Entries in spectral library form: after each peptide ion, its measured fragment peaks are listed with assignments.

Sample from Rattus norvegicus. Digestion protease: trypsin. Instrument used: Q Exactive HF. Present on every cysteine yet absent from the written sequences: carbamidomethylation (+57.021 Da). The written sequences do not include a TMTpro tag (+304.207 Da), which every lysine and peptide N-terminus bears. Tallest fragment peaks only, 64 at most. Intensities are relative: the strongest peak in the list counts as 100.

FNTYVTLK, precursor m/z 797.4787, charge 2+
110.071 13
120.081 11 imm F
136.076 8 imm Y
159.091 2
175.119 6
230.170 18
232.177 4
233.180 8
288.203 3
305.214 15 intact tag
323.225 18
348.256 3
388.288 4
418.299 3
424.288 7 a1
433.273 4
440.283 4
451.320 33 y1
452.283 16 b1
552.367 4
564.404 13 y2
566.325 10 b2
639.377 4 a3
659.368 3
665.452 29 y3
667.374 17 b3
677.363 4
684.352 3
740.428 6
764.520 15 y4
786.410 3
788.472 4 precursor-H2O^2+
802.443 10 a4
812.426 4 b4-H2O
830.437 31 b4
901.511 5 a5
927.584 9 y5
929.505 32 b5
986.533 3
1012.541 8 b6-H2O
1028.631 6 y6
1030.553 18 b6
1052.695 4
1125.629 7 b7-H2O
1126.615 3 b7-NH3
1134.614 4
1142.675 8 y7
1143.637 8 b7
1165.781 5
1183.672 3
1264.847 3
1289.743 5
1361.778 3
1364.788 4
1379.877 4
1388.784 3
1415.795 8
1420.811 7
1432.812 53
1437.829 57
1537.951 4
1576.923 5
1593.951 100 precursor
2234.218 2
Confidence: high

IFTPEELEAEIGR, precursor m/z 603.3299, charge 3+
110.071 2
120.081 28 imm F
158.092 5 y1-NH3
175.119 13 y1
197.128 5
199.108 20 internal-TP
201.087 6 internal-EA
215.114 6 y2-NH3
215.139 13 internal-EL-CO
225.123 3 internal-EL-H2O
227.103 32 internal-PE
230.170 3
232.140 13 y2
243.134 7 internal-EL
259.093 3 internal-EE
305.215 9 intact tag
310.708 3
328.150 4 internal-TPE
328.198 5 y3-NH3
330.130 4 internal-EAE
330.225 2
338.135 3 internal-PEE-H2O
345.225 23 y3
356.145 30 internal-PEE
390.304 14 a1
417.295 3
418.299 52 b1
433.273 4
451.320 5
469.229 3 internal-PEEL
474.267 17 y4
537.372 5 a2
545.304 58 y5
546.357 15
564.364 3
565.367 59 b2
622.388 15
622.425 3
638.420 10 a3
648.404 32 b3-H2O
656.336 10 y6-H2O
659.441 12
665.412 5
666.415 100 b3
674.347 70 y6
717.462 6
730.478 8
745.457 4 b4-H2O
787.431 47 y7
844.521 11
864.514 4 a5
874.500 4 b5-H2O
892.510 25 b5
898.463 12 y8-H2O
916.473 42 y8
993.558 4 a6
1003.543 5 b6-H2O
1009.494 4
1021.552 32 b6
1027.505 11 y9-H2O
1045.516 24 y9
1106.547 3
1124.557 6 y10-H2O
1142.569 27 y10
Confidence: high

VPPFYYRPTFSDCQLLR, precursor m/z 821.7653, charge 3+
110.071 2
120.081 3 imm F
136.076 5 imm Y
175.119 8 y1
230.170 3
305.215 4 intact tag
323.225 2
376.288 5 a1
403.280 1
404.283 15 b1
451.320 3
501.336 1 b2
614.353 2
689.377 14 y5
745.458 3 b4
778.388 1 y12^2+
782.386 1
807.380 2
824.408 1 internal-PPFYYR
886.908 1
891.435 1 y7
897.456 1
908.522 1 b5
1008.481 1
1021.501 1 y16-H2O^2+
1038.505 1 y8
1071.570 2
1139.554 2 y9
1153.110 1
1236.605 15 y10
1371.637 5
1375.681 2 y11-NH3
1444.781 2
1538.742 2 y12-NH3
1539.894 1
1618.790 5
1631.730 1
1659.727 3
1718.828 1 y13
1744.815 2
1774.913 6 b12
1885.894 2
1934.946 2 b13
1945.927 2 y15-NH3
1962.953 4 y15
1998.965 2
2014.140 2
2016.982 2
2035.004 1 a14
2042.981 20 y16-NH3
2060.007 43 y16
2063.003 4 b14
2113.209 1
2159.063 2 b15-NH3
2175.081 2
2233.116 4
2263.136 4
2285.118 1
2289.135 11
2302.138 12
2307.158 100
2335.153 10
2398.450 1
2462.276 60
Confidence: high

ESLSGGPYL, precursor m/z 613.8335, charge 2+
110.071 4
115.087 1
116.071 4
120.081 4
136.076 7 imm Y
145.061 2 internal-SG
155.081 6 internal-GP
173.092 2
175.119 1
202.082 2 internal-SGG
212.103 3 internal-GGP
230.170 2
233.128 30 internal-PY-CO
261.123 9 internal-PY
279.134 2
286.162 1
290.150 2
295.165 7 y2
299.134 2 internal-SGGP
305.214 3 intact tag
308.685 2
318.145 2 internal-GPY
323.225 2
343.195 1
347.171 2
361.206 2
366.714 1
392.218 8 y3
406.262 2 a1
418.227 3
434.257 12 b1
440.283 2
449.239 1 y4
451.320 2
493.294 1 a2
503.278 4 b2-H2O
521.289 17 b2
571.315 2
606.378 6 a3
616.362 5 b3-H2O
632.393 1
634.373 21 b3
693.410 3 a4
703.394 13 b4-H2O
721.405 12 b4
750.432 1 a5
760.416 12 b5-H2O
778.426 17 b5
799.426 1
807.453 11 a6
817.437 9 b6-H2O
834.445 2
835.447 100 b6
1067.569 3 a8
1095.564 2 b8
Confidence: high

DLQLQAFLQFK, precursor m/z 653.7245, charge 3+
110.071 17
120.081 59 imm F
136.076 30
159.092 6
175.119 6
183.149 9
211.144 11
230.170 12
242.150 17 internal-LQ
305.214 18 intact tag
323.225 11
348.257 8
388.288 11
389.743 9
418.298 9
420.241 10 b1
423.199 7
439.278 8
451.320 80 y1
451.767 6
508.289 7
508.341 15
510.292 6
533.325 16 b2
536.283 8 internal-FLQF
547.339 7
548.372 51
550.352 8
552.367 19
564.312 17
565.367 7
566.347 7
598.388 52 y2
610.294 12
623.860 9
661.384 100 b3
665.413 7
677.398 15
678.402 16
679.408 34
686.416 42
709.422 15 y3-NH3
723.378 23
726.447 23 y3
747.424 7
766.463 8
774.467 57 b4
778.478 23
799.499 45
808.437 10
836.461 12
839.532 10 y4
902.526 16 b5
908.500 12
937.479 8
938.479 22
973.563 40 b6
1021.588 8
1120.634 8 b7
1150.638 7
1160.720 6
1374.776 11
1558.817 8
1723.991 8
Confidence: high

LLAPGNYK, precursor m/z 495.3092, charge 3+
119.049 2
136.076 34 imm Y
141.102 2
155.081 19 internal-PG
172.072 1 internal-GN
172.108 2
185.165 3
194.647 1
213.160 3
224.103 5
230.170 7
232.177 1
233.092 2
233.180 3
241.129 6
250.118 7
269.124 24 internal-PGN
270.109 3
305.214 16 intact tag
326.244 2
347.690 2
387.166 2
388.288 7
390.303 16 a1
404.193 4
405.176 1
417.295 2
418.298 67 b1
432.188 2 internal-PGNY
433.172 1
450.317 3
451.320 74 y1
461.304 2
503.387 8 a2
530.374 3
531.382 98 b2
550.388 5
574.424 10 a3
588.331 1
596.373 1 y2-H2O
601.417 4
602.419 100 b3
614.383 32 y2
624.367 3
663.471 1
664.475 1
705.338 2
710.353 2
711.400 6 y3-NH3
727.381 1
728.426 13 y3
738.483 1 b5-H2O
750.409 1
756.493 10 b5
767.423 1
768.421 31 y4-NH3
785.447 30 y4
796.415 3
842.540 2 a6
847.465 1
865.473 22 y5-NH3
870.536 8 b6
882.500 12 y5
Confidence: high